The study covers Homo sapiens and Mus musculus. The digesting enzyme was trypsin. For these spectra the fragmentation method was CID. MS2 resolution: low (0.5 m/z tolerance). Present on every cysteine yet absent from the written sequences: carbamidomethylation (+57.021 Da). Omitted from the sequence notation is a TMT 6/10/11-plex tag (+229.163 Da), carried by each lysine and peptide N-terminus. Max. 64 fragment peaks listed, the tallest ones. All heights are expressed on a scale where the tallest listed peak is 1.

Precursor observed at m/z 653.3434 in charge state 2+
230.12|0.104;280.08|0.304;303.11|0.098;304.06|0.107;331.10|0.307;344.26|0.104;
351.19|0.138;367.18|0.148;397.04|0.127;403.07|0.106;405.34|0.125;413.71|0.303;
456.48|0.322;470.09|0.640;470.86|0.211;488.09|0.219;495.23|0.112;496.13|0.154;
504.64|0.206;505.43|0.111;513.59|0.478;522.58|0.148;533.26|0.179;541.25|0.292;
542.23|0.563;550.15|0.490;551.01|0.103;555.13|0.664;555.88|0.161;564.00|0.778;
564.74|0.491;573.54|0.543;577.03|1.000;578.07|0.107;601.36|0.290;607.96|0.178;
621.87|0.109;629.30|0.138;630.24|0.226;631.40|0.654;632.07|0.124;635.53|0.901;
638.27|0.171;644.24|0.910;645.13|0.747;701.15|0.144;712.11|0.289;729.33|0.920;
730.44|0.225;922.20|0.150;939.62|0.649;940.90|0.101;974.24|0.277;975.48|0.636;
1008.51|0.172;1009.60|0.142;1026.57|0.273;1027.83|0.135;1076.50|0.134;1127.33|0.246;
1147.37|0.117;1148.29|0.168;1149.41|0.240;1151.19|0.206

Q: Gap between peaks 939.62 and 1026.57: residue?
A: Between the peaks lies a gap of 86.95, matching serine (S), for which the residue mass is 87.03.

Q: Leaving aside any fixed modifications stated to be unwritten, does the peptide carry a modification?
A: No modifications to list.

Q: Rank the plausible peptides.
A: RTNQPLSTC, very high, 98%

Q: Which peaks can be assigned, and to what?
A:
  280.08 y2
  367.18 y3
  413.71 b5++
  601.36 b3
  644.24 precursor-H2O++
  729.33 b4
  730.44 b4 isotope
  939.62 b6
  1008.51 b7-H2O
  1026.57 b7

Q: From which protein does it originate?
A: Histidine--tRNA ligase, cytoplasmic (Hars1, Q61035, Mus musculus), residues 501 to 509.

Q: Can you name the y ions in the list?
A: y2 and y3.